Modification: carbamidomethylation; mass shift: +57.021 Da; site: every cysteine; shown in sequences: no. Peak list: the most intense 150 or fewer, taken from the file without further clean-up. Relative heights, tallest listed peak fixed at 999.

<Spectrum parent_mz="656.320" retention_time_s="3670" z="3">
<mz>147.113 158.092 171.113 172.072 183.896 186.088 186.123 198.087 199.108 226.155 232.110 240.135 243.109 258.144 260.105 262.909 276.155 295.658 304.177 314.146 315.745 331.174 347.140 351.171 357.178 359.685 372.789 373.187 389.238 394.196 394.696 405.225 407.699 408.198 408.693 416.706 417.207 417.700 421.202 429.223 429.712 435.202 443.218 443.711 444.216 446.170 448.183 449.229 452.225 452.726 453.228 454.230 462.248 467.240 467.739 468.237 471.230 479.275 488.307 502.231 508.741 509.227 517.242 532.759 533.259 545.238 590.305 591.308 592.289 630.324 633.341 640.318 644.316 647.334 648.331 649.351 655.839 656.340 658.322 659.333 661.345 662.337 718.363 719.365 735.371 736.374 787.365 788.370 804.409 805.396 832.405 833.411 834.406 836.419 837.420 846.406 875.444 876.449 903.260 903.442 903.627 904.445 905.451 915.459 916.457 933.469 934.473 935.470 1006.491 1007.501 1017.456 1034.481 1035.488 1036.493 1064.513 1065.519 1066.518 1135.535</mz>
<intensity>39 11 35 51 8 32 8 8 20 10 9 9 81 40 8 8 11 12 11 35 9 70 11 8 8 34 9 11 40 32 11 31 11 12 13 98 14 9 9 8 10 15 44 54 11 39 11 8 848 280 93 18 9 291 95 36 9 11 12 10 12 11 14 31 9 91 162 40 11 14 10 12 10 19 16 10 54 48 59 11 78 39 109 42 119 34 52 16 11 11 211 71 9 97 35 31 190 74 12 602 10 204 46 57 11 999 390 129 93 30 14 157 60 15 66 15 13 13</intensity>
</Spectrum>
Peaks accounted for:
147.113	y1
276.155	y2
389.238	y3
488.307	y4
735.371	y6
836.419	y7
933.469	y8
467.240	y8(2+)
1064.513	y9
532.759	y9(2+)
304.177	b2
405.225	b3
462.248	b4
590.305	b5
295.658	b5(2+)
661.345	b6
331.174	b6(2+)
718.363	b7
359.685	b7(2+)
832.405	b8
416.706	b8(2+)
903.442	b9
452.225	b9(2+)
1034.481	b10
846.406	b16(2+)
258.144	y2-H2O
630.324	y5-H2O
915.459	y8-H2O
644.316	b6-NH3
351.171	b7-NH3(2+)
407.699	b8-H2O(2+)
443.218	b9-H2O(2+)
443.711	b9-NH3(2+)
1017.456	b10-NH3
508.741	b10-H2O(2+)
509.227	b10-NH3(2+)
804.409	a8
875.444	a9
1006.491	a10
158.092	internal GQ-CO
171.113	internal PT-CO
172.072	internal GN
186.088	internal GQ
199.108	internal PT
232.110	internal CV-CO
243.109	internal AGN
260.105	internal CV
314.146	internal GQAG
347.140	internal SCV
373.187	internal CVL
446.170	internal PTSC
448.183	internal TSCV
502.231	internal CVLE
545.238	internal PTSCV
658.322	internal PTSCVL
417.207	b8(2+)+i
444.216	b9-NH3(2+)+i
452.726	b9(2+)+i
453.228	b9(2+)+2i
467.739	y8(2+)+i
468.237	y8(2+)+2i
533.259	y9(2+)+i
591.308	b5+i
719.365	b7+i
736.374	y6+i
833.411	b8+i
837.420	y7+i
876.449	a9+i
904.445	b9+i
905.451	b9+2i
916.457	y8-H2O+i
934.473	y8+i
935.470	y8+2i
1007.501	a10+i
1035.488	b10+i
1036.493	b10+2i
1065.519	y9+i
1066.518	y9+2i
Likeliest peptide: RFTGQAGNAMPTSCVLEK
Match probability: 99%
Share of listed intensity explained: 92%
Backbone bonds with an ion: 15 of 17
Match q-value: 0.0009
Measured neutral mass: 1965.938 Da
Residues whose order the peaks leave open: R1-F2, S13-C14

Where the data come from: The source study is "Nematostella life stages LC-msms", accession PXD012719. In terms of species, the sample is from Nematostella vectensis. The protein sample was treated with trypsin for digestion. Which instrument and fragmentation? Q Exactive and HCD.